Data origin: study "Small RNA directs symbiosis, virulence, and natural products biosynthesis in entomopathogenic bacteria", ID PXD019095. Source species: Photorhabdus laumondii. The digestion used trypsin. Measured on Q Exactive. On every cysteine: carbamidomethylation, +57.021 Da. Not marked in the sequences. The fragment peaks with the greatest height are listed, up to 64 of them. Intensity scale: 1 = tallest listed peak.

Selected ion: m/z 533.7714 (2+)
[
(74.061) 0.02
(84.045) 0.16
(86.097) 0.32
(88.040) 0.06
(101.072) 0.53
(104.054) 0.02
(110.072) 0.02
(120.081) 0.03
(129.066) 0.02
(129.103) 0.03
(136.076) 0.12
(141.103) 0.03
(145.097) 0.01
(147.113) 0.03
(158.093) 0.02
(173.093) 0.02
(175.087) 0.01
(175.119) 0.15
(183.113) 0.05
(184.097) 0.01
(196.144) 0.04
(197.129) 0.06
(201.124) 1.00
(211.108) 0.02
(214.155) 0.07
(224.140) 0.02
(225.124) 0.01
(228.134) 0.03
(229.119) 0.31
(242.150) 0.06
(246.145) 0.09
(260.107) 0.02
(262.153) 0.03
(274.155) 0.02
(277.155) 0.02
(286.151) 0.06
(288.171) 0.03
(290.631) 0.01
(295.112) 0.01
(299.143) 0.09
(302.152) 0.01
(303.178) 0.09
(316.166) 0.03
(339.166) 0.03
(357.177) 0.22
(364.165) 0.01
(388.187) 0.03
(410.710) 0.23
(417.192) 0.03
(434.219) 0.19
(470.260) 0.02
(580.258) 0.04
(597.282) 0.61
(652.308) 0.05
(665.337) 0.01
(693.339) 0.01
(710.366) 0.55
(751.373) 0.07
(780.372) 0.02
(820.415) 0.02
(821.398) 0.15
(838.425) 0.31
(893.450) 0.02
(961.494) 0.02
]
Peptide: DLQIYMQR
Certainty: 0.99
Modified residues: none | Formula: C46H75N13O14S | Matched intensity: 82% | Cleavages seen: 6 of 7 | Measured neutral mass: 1065.528 Da
Assigned peaks:
imm. Q-17: 84.045
imm. L/I: 86.097
a1: 88.040
imm. Q: 101.072
imm. M: 104.054
imm. Y: 136.076
y1-17: 158.093
y1: 175.119
a2: 201.124
b2-18: 211.108
int LQ-28: 214.155
b2: 229.119
int LQ: 242.150
int MQ: 260.107
int IY: 277.155
y2-17: 286.151
y4-17^2: 290.631
int YM: 295.112
y4^2: 299.143
y2: 303.178
b3-18: 339.166
b3: 357.177
y3-17: 417.192
y3: 434.219
b4: 470.260
y4-17: 580.258
y4: 597.282
y5-17: 693.339
y5: 710.366
y6-17: 821.398
y6: 838.425